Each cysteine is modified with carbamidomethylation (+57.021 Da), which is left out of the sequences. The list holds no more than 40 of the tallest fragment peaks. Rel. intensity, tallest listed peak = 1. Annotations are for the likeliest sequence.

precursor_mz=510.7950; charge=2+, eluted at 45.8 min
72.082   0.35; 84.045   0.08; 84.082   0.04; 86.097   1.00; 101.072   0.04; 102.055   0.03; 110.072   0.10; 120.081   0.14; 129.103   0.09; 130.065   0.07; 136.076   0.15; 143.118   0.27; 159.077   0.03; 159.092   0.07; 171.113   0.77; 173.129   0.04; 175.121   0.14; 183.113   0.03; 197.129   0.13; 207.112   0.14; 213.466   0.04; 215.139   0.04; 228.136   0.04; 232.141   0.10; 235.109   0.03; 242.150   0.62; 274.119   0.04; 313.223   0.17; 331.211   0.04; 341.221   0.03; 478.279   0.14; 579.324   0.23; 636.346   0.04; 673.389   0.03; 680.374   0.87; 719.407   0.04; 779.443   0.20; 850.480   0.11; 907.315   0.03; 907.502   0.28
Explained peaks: 175.121 is y1 +R, 232.141 is y2 +G, 331.211 is y3 +V, 478.279 is y4 +F, 579.324 is y5 +T, 680.374 is y6 +T, 779.443 is y7 +V, 850.480 is y8 +A, 907.502 is y9 +G, 171.113 is b2 +LG, 242.150 is b3 +A, 341.221 is b4 +V, 143.118 is a2, 313.223 is a4, 228.136 is int(GAV), 72.082 is imm V, 86.097 is imm L/I, 120.081 is imm F
What it could be:
#1 LGAVTTFVGR	high
PTMs: none
Monoisotopic mass: 1019.5764 Da
Error: -0.9 ppm
Bonds covered: 9 of 9
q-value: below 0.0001
From protein: Molybdenum cofactor biosynthesis protein MoaE (NMQ05_01700, A0ACD4B6Y4)
Position in protein: 28-37
Order not fixed by the main ion series: none

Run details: Sample source (organism): Microbacterium sp. The study examines the proteome of Microbacterium sp. HG3 exposed to 10 µM uranyl nitrate compared with unexposed control cultures. Samples were taken 30 min, 4 h and 24 h after exposure, and spectra were searched against a protein database derived from the strain's complete genome. The sample: strain: HG3. The proteins had been digested by trypsin. The instrument in this experiment was Q Exactive HF.